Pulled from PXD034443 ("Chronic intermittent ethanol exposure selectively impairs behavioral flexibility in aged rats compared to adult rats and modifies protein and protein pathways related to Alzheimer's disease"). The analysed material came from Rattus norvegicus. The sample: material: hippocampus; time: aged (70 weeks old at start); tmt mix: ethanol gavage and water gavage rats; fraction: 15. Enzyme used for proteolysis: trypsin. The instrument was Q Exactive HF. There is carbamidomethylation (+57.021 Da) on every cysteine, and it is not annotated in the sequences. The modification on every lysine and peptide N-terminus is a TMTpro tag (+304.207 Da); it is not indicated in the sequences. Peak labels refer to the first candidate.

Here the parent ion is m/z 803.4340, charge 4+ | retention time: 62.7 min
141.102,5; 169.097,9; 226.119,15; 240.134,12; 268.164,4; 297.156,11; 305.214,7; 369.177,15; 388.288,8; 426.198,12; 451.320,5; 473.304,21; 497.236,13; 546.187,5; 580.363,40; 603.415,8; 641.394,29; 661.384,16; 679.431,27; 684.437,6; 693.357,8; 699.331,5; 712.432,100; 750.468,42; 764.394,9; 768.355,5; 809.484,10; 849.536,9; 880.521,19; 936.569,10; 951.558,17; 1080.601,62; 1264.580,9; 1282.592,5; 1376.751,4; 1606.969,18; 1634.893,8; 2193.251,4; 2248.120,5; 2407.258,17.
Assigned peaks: 580.363: y2+ | 679.431: y3+ | 750.468: y4+ | 849.536: y5+ | 936.569: y6+ | 1634.893: y13+ | 473.304: b2+ | 641.394: b4+ | 712.432: b5+ | 809.484: b6+ | 880.521: b7+ | 951.558: b8+ | 1080.601: b9+ | 1376.751: b12+ | 684.437: a5+ | 141.102: internal AP-CO | 169.097: internal AP | 226.119: internal PQ | 240.134: internal APA | 268.164: internal APV | 297.156: internal PQA | 369.177: internal PAAE | 426.198: internal AEPQ | 497.236: internal PQAEA | 603.415: internal AVK | 305.214: tag ion
Likeliest peptide: PAPAAPAAEPQAEAPVASSEQSVAVKE
How sure: 0.99
Mods: only the fixed ones; Elemental formula: C128[13C]14H230N32[15N]4O47; Theoretical neutral mass: 3209.7065 Da; Cleavages seen: 14 of 26; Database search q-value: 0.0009; Source protein: Brain acid soluble protein 1 (Basp1, Q05175); Organism: Rattus norvegicus